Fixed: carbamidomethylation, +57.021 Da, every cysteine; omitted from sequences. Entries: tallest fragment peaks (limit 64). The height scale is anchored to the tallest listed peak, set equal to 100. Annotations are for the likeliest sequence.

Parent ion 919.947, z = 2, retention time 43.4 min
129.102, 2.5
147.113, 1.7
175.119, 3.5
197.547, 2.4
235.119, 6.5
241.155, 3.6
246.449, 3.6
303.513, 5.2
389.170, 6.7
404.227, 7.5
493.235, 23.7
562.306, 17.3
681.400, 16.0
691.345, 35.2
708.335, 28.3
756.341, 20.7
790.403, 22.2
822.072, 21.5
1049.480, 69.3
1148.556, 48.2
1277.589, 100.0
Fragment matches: 175.119 is y1 | 235.119 is PH internal | 241.155 is b2 | 493.235 is y5 | 562.306 is b5 | 691.345 is b6 | 790.403 is b7 | 1049.480 is y11 | 1148.556 is y12 | 1277.589 is y13
Interpretation: (+27.99)-LVSPHEVEVAAADGSSSR
Confidence in the match: tentative, 40%
Other candidates: none in contention
Precursor neutral mass: 1837.879 Da

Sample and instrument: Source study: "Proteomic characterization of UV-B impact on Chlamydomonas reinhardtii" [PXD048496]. This sample is of Chlamydomonas reinhardtii origin. Experimental condition: material: cells, membrane-enriched pellet; treatment: control (UV-B blocked); time: 16 h; medium: High Salt Medium. Cleavage enzyme: trypsin. These spectra were measured on Q Exactive HF.